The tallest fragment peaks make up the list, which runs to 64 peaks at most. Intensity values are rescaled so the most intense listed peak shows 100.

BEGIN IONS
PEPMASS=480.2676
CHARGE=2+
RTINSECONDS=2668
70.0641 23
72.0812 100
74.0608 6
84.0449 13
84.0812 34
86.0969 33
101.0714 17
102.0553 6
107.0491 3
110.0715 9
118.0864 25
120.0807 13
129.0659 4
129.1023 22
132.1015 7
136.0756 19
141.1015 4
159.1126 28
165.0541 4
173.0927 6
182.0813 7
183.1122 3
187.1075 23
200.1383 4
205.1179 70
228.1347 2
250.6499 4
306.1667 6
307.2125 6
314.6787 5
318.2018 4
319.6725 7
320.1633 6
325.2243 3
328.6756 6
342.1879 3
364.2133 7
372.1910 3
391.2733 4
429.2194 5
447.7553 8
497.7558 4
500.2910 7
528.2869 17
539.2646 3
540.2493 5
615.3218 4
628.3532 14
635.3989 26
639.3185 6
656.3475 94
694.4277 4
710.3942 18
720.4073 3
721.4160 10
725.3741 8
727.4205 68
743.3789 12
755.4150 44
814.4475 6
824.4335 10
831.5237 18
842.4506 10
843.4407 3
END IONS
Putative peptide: GQRSVQVSV
Est. probability: 99%
Theoretical neutral mass: 958.5196 Da
Precursor mass error: +1.1 ppm
Protein match: Protein GREB1 (GREB1, Q4ZG55)
Location: 1207-1215
Observed mass: 958.521 Da
Labelled peaks:
V immonium	72.0812
Q-NH3 immonium	84.0449
Q immonium	101.0714
y1	118.0864
y2-H2O	187.1075
int(VQ-CO)	200.1383
y2	205.1179
int(VQ)	228.1347
b6-H2O 2+	319.6725
b6-NH3 2+	320.1633
b6 2+	328.6756
b3	342.1879
b4	429.2194
a5	500.2910
b5	528.2869
a6	628.3532
b6-NH3	639.3185
b6	656.3475
a7	727.4205
b7	755.4150
a8	814.4475
b8-H2O	824.4335
b8	842.4506

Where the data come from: Sample source (organism): Homo sapiens. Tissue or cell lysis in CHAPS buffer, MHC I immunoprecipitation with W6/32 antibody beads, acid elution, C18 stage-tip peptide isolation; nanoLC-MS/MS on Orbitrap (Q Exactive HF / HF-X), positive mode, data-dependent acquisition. Sample conditions: extract: MHC class I immunoprecipitated peptides. Measurement was carried out with no protease digestion.